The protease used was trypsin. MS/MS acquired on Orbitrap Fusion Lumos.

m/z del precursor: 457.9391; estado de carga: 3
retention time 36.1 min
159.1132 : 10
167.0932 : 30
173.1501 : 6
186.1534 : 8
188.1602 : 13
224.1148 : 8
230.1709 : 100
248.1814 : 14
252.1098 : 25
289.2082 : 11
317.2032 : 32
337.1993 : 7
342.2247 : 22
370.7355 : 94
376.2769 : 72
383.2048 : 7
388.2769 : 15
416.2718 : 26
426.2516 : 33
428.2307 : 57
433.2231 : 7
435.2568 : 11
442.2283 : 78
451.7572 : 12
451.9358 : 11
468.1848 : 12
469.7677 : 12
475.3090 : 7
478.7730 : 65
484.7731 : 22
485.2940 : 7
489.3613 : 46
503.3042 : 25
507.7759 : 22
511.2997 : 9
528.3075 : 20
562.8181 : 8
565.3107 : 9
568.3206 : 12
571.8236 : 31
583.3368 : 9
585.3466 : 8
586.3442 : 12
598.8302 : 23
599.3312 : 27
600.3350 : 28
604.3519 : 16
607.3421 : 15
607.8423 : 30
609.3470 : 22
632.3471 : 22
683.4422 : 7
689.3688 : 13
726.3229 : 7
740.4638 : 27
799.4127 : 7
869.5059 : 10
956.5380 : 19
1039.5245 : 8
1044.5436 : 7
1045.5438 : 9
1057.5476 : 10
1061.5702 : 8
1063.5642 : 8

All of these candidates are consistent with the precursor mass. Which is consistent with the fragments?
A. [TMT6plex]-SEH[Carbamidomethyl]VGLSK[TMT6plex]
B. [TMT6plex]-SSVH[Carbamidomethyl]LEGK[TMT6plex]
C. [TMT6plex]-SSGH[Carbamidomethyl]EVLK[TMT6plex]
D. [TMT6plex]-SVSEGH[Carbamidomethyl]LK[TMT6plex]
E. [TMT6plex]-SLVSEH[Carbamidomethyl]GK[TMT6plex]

The answer is D.

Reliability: highly likely, 90%
Ions assigned: 376.28: y1, 489.36: y2, 683.44: y3, 342.22: y3++, 740.46: y4, 370.74: y4++, 869.51: y5, 435.26: y5++, 956.54: y6, 478.77: y6++, 528.31: y7++, 317.20: b1, 416.27: b2, 503.30: b3, 632.35: b4, 689.37: b5, 442.23: b6++, 426.25: y5-H2O++, 469.77: y6-H2O++, 485.29: b3-H2O, 433.22: b6-H2O++, 289.21: a1, 388.28: a2, 475.31: a3, 604.35: a4, 451.94: precursor-H2O+++, 224.11: internal-GH[Carbamidomethyl]-CO, 252.11: internal-GH[Carbamidomethyl], 468.18: internal-SEGH[Carbamidomethyl], 230.17: tag ion